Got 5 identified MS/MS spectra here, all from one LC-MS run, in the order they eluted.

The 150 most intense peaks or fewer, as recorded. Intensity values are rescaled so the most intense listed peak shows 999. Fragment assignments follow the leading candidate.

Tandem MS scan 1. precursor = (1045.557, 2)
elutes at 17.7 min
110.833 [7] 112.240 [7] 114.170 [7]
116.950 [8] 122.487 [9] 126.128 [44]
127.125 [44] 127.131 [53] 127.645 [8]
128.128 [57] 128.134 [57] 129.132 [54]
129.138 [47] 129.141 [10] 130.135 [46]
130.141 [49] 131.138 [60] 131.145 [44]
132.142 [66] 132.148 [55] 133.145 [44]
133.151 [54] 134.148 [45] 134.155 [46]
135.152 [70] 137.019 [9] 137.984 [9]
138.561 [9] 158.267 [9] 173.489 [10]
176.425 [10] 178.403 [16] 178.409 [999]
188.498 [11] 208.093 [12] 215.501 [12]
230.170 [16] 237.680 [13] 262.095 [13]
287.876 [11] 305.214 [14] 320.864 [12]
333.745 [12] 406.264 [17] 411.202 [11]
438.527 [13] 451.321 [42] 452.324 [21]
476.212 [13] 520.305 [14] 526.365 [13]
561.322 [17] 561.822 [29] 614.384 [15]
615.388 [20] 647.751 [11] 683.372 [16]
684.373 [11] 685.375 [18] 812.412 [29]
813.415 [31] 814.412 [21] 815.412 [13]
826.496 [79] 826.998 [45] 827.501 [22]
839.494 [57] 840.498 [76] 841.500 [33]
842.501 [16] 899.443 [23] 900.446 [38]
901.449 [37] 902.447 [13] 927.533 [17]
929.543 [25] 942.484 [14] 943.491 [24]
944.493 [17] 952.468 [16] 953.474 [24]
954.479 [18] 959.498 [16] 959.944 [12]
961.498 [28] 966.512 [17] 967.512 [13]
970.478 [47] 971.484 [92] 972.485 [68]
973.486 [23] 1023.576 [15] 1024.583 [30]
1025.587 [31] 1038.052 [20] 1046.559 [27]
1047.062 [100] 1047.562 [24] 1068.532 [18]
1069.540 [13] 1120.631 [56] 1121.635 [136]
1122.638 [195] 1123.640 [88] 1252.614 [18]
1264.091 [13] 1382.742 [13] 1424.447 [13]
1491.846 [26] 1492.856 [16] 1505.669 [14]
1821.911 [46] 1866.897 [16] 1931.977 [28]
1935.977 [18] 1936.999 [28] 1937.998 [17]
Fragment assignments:
m/z 451.321: y1
m/z 614.384: y2
m/z 839.494: y4
m/z 1023.576: y6
m/z 1120.631: y7
m/z 406.264: b1
m/z 520.305: b2
m/z 683.372: b3
m/z 812.412: b4
m/z 899.443: b5
m/z 970.478: b6
m/z 952.468: b6-H2O
m/z 942.484: a6
m/z 305.214: intact tag
m/z 126.128: tag reporter
m/z 127.125: tag reporter
m/z 127.131: tag reporter
m/z 128.128: tag reporter
m/z 128.134: tag reporter
m/z 129.132: tag reporter
m/z 129.138: tag reporter
m/z 129.141: tag reporter
m/z 130.135: tag reporter
m/z 130.141: tag reporter
m/z 131.138: tag reporter
m/z 131.145: tag reporter
m/z 132.142: tag reporter
m/z 132.148: tag reporter
m/z 133.145: tag reporter
m/z 133.151: tag reporter
m/z 134.148: tag reporter
m/z 134.155: tag reporter
m/z 135.152: tag reporter
m/z 452.324: y1 13C
m/z 684.373: b3 13C
Top hit: [TMTpro]-TNYESAPPSPQYK[TMTpro], probability 90%
Mods: a TMTpro tag on the N-terminus and a TMTpro tag on K13
Protein's organism: Homo sapiens

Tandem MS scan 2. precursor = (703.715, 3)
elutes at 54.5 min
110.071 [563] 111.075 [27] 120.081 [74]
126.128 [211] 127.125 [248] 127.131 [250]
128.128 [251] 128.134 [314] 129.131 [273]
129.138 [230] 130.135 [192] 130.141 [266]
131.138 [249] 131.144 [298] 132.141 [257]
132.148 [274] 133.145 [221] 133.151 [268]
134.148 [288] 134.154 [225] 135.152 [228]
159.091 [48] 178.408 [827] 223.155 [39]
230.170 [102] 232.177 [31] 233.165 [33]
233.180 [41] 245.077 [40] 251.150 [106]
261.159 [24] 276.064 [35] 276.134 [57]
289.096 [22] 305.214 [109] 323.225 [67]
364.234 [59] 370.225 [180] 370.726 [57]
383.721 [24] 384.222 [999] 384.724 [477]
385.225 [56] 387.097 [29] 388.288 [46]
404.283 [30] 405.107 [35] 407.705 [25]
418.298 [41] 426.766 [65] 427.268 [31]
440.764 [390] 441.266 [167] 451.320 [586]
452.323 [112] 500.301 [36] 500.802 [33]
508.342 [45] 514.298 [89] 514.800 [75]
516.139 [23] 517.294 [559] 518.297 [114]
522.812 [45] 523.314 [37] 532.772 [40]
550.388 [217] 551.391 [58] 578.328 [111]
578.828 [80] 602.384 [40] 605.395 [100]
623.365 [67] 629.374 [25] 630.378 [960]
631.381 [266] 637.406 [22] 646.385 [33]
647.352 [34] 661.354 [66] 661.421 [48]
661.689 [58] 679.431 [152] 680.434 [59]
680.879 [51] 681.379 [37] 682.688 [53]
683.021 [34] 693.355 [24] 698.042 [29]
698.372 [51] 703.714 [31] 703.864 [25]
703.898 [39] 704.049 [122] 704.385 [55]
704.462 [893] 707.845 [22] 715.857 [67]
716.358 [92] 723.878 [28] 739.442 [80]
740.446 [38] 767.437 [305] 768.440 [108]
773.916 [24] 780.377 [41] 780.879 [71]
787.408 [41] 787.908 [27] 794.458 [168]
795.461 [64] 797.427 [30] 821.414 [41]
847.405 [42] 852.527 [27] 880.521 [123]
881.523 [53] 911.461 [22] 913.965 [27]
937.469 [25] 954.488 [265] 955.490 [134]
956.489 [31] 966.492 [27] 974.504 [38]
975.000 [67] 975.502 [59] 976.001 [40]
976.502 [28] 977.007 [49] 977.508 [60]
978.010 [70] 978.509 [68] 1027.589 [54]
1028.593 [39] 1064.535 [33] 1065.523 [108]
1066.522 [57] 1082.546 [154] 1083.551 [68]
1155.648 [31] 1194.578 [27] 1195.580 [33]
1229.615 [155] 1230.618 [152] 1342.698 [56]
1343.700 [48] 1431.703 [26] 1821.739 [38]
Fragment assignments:
m/z 451.320: y1
m/z 550.388: y2
m/z 679.431: y3
m/z 794.458: y4
m/z 954.488: y5
m/z 1082.546: y6
m/z 1229.615: y7
m/z 1342.698: y8
m/z 517.294: b2
m/z 630.378: b3
m/z 767.437: b4
m/z 384.222: b4^2
m/z 880.521: b5
m/z 440.764: b5^2
m/z 1027.589: b6
m/z 514.298: b6^2
m/z 1155.648: b7
m/z 578.328: b7^2
m/z 715.857: b9^2
m/z 780.377: b10^2
m/z 661.421: y3-H2O
m/z 937.469: y5-NH3
m/z 1064.535: y6-H2O
m/z 1065.523: y6-NH3
m/z 532.772: y6-H2O^2
m/z 602.384: a3
m/z 739.442: a4
m/z 852.527: a5
m/z 698.042: prec-NH3^3
m/z 703.714: prec^3
m/z 223.155: internal-LH-CO
m/z 233.165: internal-LF-CO
m/z 245.077: internal-DE
m/z 251.150: internal-LH
m/z 261.159: internal-LF
m/z 276.064: internal-C[Carbamidomethyl]D
m/z 276.134: internal-FQ
m/z 289.096: internal-QC[Carbamidomethyl]
m/z 364.234: internal-LHL
m/z 387.097: internal-C[Carbamidomethyl]DE-H2O
m/z 405.107: internal-C[Carbamidomethyl]DE
m/z 110.071: imm(H)
m/z 120.081: imm(F)
m/z 305.214: intact tag
m/z 126.128: tag reporter
m/z 127.125: tag reporter
m/z 127.131: tag reporter
m/z 128.128: tag reporter
m/z 128.134: tag reporter
m/z 129.131: tag reporter
m/z 129.138: tag reporter
m/z 130.135: tag reporter
m/z 130.141: tag reporter
m/z 131.138: tag reporter
m/z 131.144: tag reporter
m/z 132.141: tag reporter
m/z 132.148: tag reporter
m/z 133.145: tag reporter
m/z 133.151: tag reporter
m/z 134.148: tag reporter
m/z 134.154: tag reporter
m/z 135.152: tag reporter
m/z 111.075: imm(H) 13C
m/z 384.724: b4^2 13C
m/z 385.225: b4^2 13C2
m/z 441.266: b5^2 13C
m/z 452.323: y1 13C
m/z 514.800: b6^2 13C
m/z 518.297: b2 13C
m/z 551.391: y2 13C
m/z 578.828: b7^2 13C
m/z 631.381: b3 13C
m/z 680.434: y3 13C
m/z 698.372: prec-NH3^3 13C
m/z 716.358: b9^2 13C
m/z 740.446: a4 13C
m/z 768.440: b4 13C
m/z 780.879: b10^2 13C
m/z 795.461: y4 13C
m/z 881.523: b5 13C
m/z 955.490: y5 13C
m/z 956.489: y5 13C2
m/z 1028.593: b6 13C
m/z 1066.522: y6-NH3 13C
m/z 1083.551: y6 13C
m/z 1230.618: y7 13C
m/z 1343.700: y8 13C
Top hit: [TMTpro]-PDLHLFQC[Carbamidomethyl]DEVK[TMTpro], probability 99%
Mods: a TMTpro tag on the N-terminus, carbamidomethylation on C8 and a TMTpro tag on K12
Protein's organism: Homo sapiens

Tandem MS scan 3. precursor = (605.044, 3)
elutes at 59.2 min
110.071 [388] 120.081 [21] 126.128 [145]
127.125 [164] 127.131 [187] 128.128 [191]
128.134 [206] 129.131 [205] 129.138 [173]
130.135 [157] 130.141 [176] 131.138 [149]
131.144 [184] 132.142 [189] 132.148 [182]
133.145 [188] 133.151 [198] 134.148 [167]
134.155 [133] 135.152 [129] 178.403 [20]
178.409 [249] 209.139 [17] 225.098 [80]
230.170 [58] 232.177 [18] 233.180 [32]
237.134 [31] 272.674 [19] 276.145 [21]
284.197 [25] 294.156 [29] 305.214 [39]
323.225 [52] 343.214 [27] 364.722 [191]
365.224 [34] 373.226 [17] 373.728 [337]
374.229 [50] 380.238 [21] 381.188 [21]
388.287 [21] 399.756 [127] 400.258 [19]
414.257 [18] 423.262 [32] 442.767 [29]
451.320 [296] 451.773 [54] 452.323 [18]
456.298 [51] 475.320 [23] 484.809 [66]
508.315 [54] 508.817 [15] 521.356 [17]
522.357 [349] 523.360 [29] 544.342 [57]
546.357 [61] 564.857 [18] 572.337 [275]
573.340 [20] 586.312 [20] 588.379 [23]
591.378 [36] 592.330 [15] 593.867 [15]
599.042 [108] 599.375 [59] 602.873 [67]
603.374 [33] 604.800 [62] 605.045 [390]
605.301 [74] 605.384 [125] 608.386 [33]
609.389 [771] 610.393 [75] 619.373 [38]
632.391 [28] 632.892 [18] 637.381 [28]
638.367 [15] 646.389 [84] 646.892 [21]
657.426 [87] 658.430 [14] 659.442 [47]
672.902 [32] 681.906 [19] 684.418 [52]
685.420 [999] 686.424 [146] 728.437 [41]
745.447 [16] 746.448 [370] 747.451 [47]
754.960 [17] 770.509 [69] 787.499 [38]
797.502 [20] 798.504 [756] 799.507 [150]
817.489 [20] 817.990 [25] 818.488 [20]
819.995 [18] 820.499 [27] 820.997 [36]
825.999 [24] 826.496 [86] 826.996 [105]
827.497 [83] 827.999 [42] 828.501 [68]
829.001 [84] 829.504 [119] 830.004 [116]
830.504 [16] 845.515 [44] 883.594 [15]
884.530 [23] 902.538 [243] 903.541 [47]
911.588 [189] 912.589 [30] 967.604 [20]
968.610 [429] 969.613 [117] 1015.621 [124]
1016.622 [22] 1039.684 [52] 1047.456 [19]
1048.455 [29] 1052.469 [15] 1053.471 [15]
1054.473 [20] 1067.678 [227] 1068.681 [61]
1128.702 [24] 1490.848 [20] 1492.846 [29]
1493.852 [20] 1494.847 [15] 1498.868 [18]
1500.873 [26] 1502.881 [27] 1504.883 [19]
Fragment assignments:
m/z 451.320: y1
m/z 522.357: y2
m/z 609.389: y3
m/z 746.448: y4
m/z 373.728: y4^2
m/z 845.515: y5
m/z 423.262: y5^2
m/z 902.538: y6
m/z 451.773: y6^2
m/z 1015.621: y7
m/z 508.315: y7^2
m/z 1128.702: y8
m/z 564.857: y8^2
m/z 572.337: b3
m/z 685.420: b4
m/z 798.504: b5
m/z 911.588: b6
m/z 968.610: b7
m/z 1067.678: b8
m/z 602.873: b9^2
m/z 646.389: b10^2
m/z 681.906: b11^2
m/z 591.378: y3-H2O
m/z 728.437: y4-H2O
m/z 364.722: y4-H2O^2
m/z 414.257: y5-H2O^2
m/z 884.530: y6-H2O
m/z 442.767: y6-H2O^2
m/z 593.867: b9-H2O^2
m/z 637.381: b10-H2O^2
m/z 672.902: b11-H2O^2
m/z 544.342: a3
m/z 657.426: a4
m/z 770.509: a5
m/z 883.594: a6
m/z 1039.684: a8
m/z 599.042: prec-H2O^3
m/z 605.045: prec^3
m/z 209.139: internal-VH-CO
m/z 225.098: internal-HS
m/z 237.134: internal-VH
m/z 284.197: internal-GLL
m/z 294.156: internal-GVH
m/z 381.188: internal-GVHS
m/z 110.071: imm(H)
m/z 305.214: intact tag
m/z 126.128: tag reporter
m/z 127.125: tag reporter
m/z 127.131: tag reporter
m/z 128.128: tag reporter
m/z 128.134: tag reporter
m/z 129.131: tag reporter
m/z 129.138: tag reporter
m/z 130.135: tag reporter
m/z 130.141: tag reporter
m/z 131.138: tag reporter
m/z 131.144: tag reporter
m/z 132.142: tag reporter
m/z 132.148: tag reporter
m/z 133.145: tag reporter
m/z 133.151: tag reporter
m/z 134.148: tag reporter
m/z 134.155: tag reporter
m/z 135.152: tag reporter
m/z 365.224: y4-H2O^2 13C
m/z 374.229: y4^2 13C
m/z 452.323: y1 13C
m/z 508.817: y7^2 13C
m/z 523.360: y2 13C
m/z 573.340: b3 13C
m/z 599.375: prec-H2O^3 13C
m/z 603.374: b9^2 13C
m/z 605.384: prec^3 13C
m/z 610.393: y3 13C
m/z 646.892: b10^2 13C
m/z 658.430: a4 13C
m/z 686.424: b4 13C
m/z 747.451: y4 13C
m/z 799.507: b5 13C
m/z 903.541: y6 13C
m/z 912.589: b6 13C
m/z 969.613: b7 13C
m/z 1016.622: y7 13C
m/z 1068.681: b8 13C
Top hit: [TMTpro]-D[Dehydrated]GLLIIGVHSAK[TMTpro], probability 85%
Mods: a TMTpro tag on the N-terminus, dehydration on D1 and a TMTpro tag on K12
Protein's organism: Homo sapiens

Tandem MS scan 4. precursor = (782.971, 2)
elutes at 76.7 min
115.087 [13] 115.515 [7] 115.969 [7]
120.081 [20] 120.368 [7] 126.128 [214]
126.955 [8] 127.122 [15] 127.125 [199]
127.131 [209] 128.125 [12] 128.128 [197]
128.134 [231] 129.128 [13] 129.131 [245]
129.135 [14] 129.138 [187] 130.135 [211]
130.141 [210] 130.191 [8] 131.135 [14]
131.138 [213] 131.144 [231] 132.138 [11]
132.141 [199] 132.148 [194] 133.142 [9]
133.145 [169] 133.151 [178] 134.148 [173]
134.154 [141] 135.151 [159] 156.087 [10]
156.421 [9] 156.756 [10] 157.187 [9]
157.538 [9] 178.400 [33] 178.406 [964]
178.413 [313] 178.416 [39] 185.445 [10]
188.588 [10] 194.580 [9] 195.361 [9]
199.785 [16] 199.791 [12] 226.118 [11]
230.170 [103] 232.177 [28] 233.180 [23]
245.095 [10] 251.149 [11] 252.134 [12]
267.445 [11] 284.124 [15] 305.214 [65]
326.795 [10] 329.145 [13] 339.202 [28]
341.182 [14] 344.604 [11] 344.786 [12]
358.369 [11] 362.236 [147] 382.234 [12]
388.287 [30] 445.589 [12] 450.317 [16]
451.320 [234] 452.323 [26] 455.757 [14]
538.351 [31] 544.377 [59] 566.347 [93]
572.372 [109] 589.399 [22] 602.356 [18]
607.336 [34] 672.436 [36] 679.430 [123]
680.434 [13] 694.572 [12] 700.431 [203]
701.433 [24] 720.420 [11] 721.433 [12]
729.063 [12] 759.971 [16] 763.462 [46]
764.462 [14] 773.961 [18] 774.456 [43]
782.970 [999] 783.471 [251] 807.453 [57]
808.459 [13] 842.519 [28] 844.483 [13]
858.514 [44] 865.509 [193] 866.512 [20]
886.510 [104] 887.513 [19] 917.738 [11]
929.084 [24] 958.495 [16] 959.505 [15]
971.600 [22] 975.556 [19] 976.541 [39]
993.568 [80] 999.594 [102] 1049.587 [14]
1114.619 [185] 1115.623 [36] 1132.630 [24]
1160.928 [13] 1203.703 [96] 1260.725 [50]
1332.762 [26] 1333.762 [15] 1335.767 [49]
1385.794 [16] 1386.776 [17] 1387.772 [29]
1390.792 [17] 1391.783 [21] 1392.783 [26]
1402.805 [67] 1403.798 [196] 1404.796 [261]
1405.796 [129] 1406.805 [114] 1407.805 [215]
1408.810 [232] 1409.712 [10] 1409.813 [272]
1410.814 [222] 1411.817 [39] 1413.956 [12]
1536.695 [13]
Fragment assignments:
m/z 451.320: y1
m/z 566.347: y2
m/z 679.430: y3
m/z 865.509: y4
m/z 993.568: y5
m/z 1203.703: y7
m/z 602.356: y7^2
m/z 362.236: b1
m/z 572.372: b3
m/z 700.431: b4
m/z 886.510: b5
m/z 999.594: b6
m/z 1114.619: b7
m/z 975.556: y5-H2O
m/z 976.541: y5-NH3
m/z 544.377: a3
m/z 672.436: a4
m/z 858.514: a5
m/z 971.600: a6
m/z 773.961: prec-H2O^2
m/z 774.456: prec-NH3^2
m/z 782.970: prec^2
m/z 339.202: internal-PLQ
m/z 305.214: intact tag
m/z 126.128: tag reporter
m/z 127.122: tag reporter
m/z 127.125: tag reporter
m/z 127.131: tag reporter
m/z 128.125: tag reporter
m/z 128.128: tag reporter
m/z 128.134: tag reporter
m/z 129.128: tag reporter
m/z 129.131: tag reporter
m/z 129.135: tag reporter
m/z 129.138: tag reporter
m/z 130.135: tag reporter
m/z 130.141: tag reporter
m/z 131.135: tag reporter
m/z 131.138: tag reporter
m/z 131.144: tag reporter
m/z 132.138: tag reporter
m/z 132.141: tag reporter
m/z 132.148: tag reporter
m/z 133.142: tag reporter
m/z 133.145: tag reporter
m/z 133.151: tag reporter
m/z 134.148: tag reporter
m/z 134.154: tag reporter
m/z 135.151: tag reporter
m/z 452.323: y1 13C
m/z 680.434: y3 13C
m/z 701.433: b4 13C
m/z 783.471: prec^2 13C
m/z 866.512: y4 13C
m/z 887.513: b5 13C
m/z 1115.623: b7 13C
Top hit: [TMTpro]-GPLQWLDK[TMTpro], probability 99%
Mods: a TMTpro tag on the N-terminus and a TMTpro tag on K8

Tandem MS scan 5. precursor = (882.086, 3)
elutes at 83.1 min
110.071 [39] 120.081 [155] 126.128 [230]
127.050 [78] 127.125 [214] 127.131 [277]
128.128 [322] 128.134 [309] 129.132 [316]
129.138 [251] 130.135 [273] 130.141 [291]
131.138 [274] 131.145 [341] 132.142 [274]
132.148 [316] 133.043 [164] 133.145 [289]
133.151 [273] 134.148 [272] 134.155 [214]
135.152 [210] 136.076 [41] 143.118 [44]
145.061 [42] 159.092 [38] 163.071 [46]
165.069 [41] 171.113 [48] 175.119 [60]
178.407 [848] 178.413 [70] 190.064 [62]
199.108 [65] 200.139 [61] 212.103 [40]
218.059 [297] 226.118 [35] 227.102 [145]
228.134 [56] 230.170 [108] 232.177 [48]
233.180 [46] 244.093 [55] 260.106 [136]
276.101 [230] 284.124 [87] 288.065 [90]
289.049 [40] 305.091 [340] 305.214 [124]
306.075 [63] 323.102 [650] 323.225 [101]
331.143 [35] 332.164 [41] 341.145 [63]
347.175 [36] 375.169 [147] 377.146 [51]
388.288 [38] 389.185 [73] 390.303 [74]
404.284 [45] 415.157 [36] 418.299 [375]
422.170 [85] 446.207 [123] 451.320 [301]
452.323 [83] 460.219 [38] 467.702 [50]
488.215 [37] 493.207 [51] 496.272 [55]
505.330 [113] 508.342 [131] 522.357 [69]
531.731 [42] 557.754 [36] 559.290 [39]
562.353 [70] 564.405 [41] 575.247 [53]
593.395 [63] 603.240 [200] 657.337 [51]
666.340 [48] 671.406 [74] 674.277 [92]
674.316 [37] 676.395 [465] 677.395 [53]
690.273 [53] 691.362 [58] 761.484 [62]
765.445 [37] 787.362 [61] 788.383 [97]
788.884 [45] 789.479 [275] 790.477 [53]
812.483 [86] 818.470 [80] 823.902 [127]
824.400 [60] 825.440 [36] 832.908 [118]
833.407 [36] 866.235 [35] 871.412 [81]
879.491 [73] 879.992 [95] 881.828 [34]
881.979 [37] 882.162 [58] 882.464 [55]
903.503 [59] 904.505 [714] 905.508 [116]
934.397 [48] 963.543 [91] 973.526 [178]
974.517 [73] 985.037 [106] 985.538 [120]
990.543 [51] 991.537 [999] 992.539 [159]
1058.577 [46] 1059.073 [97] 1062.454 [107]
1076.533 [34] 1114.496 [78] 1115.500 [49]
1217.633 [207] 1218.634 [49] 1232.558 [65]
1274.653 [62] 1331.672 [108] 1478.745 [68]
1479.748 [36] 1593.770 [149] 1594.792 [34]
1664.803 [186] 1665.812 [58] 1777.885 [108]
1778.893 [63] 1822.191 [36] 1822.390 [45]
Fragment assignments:
m/z 163.071: y2
m/z 323.102: y3
m/z 422.170: y4
m/z 493.207: y5
m/z 418.299: b1
m/z 505.330: b2
m/z 562.353: b3
m/z 676.395: b4
m/z 789.479: b5
m/z 904.505: b6
m/z 991.537: b7
m/z 1217.633: b9
m/z 1274.653: b10
m/z 1331.672: b11
m/z 1478.745: b12
m/z 1593.770: b13
m/z 1664.803: b14
m/z 1777.885: b15
m/z 145.061: y2-H2O
m/z 305.091: y3-H2O
m/z 973.526: b7-H2O
m/z 974.517: b7-NH3
m/z 390.303: a1
m/z 761.484: a5
m/z 963.543: a7
m/z 143.118: internal-VA-CO
m/z 171.113: internal-VA
m/z 190.064: internal-C[Carbamidomethyl]G-CO
m/z 199.108: internal-PE-CO
m/z 200.139: internal-NL-CO
m/z 218.059: internal-C[Carbamidomethyl]G
m/z 227.102: internal-PE
m/z 228.134: internal-NL
m/z 244.093: internal-EGG
m/z 260.106: internal-VC[Carbamidomethyl]
m/z 276.101: internal-M[Oxidation]Q
m/z 284.124: internal-PEG
m/z 331.143: internal-AVC[Carbamidomethyl]
m/z 332.164: internal-AIM[Oxidation]
m/z 341.145: internal-PEGG
m/z 375.169: internal-M[Oxidation]QV
m/z 377.146: internal-GGFD
m/z 389.185: internal-IM[Oxidation]Q
m/z 446.207: internal-M[Oxidation]QVA
m/z 460.219: internal-AIM[Oxidation]Q
m/z 488.215: internal-PEGGF
m/z 603.240: internal-PEGGFD
m/z 120.081: imm(F)
m/z 133.043: imm(C(cam))
m/z 305.214: intact tag
m/z 126.128: tag reporter
m/z 127.125: tag reporter
m/z 127.131: tag reporter
m/z 128.128: tag reporter
m/z 128.134: tag reporter
m/z 129.132: tag reporter
m/z 129.138: tag reporter
m/z 130.135: tag reporter
m/z 130.141: tag reporter
m/z 131.138: tag reporter
m/z 131.145: tag reporter
m/z 132.142: tag reporter
m/z 132.148: tag reporter
m/z 133.145: tag reporter
m/z 133.151: tag reporter
m/z 134.148: tag reporter
m/z 134.155: tag reporter
m/z 135.152: tag reporter
m/z 677.395: b4 13C
m/z 790.477: b5 13C
m/z 905.508: b6 13C
m/z 992.539: b7 13C
m/z 1218.634: b9 13C
m/z 1479.748: b12 13C
m/z 1665.812: b14 13C
m/z 1778.893: b15 13C
Top hit: [TMTpro]-ISGNLDSPEGGFDAIM[Oxidation]QVAVC[Carbamidomethyl]GS, probability 90%
Mods: a TMTpro tag on the N-terminus, oxidation on M16 and carbamidomethylation on C21
Protein's organism: Homo sapiens

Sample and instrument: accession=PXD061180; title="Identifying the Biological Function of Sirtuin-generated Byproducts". The sample derives from Homo sapiens. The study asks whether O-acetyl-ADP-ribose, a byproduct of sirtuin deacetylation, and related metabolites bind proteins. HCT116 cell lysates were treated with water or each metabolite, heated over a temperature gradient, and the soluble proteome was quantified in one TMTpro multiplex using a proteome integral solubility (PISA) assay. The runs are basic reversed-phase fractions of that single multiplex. Sample details: strain: HCT116; material: cell lysate; extract: soluble fraction after 48-58 °C heat gradient; multiplexed treatments: water control, O-acetyl-ADP-ribose, ADP-ribose, nicotinamide, NAD, AMP (1 mM each). The peptides result from digestion with trypsin. Instrument: Orbitrap Fusion Lumos; fragmentation: HCD.